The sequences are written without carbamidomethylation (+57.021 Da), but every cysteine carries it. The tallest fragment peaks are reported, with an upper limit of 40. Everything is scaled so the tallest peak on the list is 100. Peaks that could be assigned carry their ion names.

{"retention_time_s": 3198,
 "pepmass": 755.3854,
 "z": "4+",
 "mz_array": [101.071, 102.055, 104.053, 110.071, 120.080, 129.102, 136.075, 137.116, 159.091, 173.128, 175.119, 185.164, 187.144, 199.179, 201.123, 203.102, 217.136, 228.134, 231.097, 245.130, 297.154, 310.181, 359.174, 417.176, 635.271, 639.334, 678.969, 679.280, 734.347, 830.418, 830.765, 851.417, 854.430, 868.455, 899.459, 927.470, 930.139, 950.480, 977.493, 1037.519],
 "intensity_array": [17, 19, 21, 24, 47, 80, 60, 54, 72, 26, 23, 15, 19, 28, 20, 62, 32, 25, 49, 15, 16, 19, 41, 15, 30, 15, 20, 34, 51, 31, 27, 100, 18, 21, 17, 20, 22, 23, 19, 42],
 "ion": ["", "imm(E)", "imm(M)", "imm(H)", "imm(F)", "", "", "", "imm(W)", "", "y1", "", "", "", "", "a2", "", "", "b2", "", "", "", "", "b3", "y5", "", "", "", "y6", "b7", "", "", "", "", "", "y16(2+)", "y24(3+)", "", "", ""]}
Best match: TEWLDGKHVVFGKVKEGM[Oxidation]NIVEAMER, probability 0.90
PTMs: oxidation on M18 | Explained intensity: 38% | Source protein: Peptidyl-prolyl cis-trans isomerase A (PPIA, P62937) | Protein positions: 119-144 | Residues the ladder does not order: T1-E2, L4-K7, H8-V10, F11-I20, E22-E25

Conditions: The sample material stems from Homo sapiens. Experimental condition: material: cell lysate; method: SILAC, Q Exactive; silac pair: MCF-10A vs MCF-7. The protease used was trypsin. Fragmentation mode: HCD.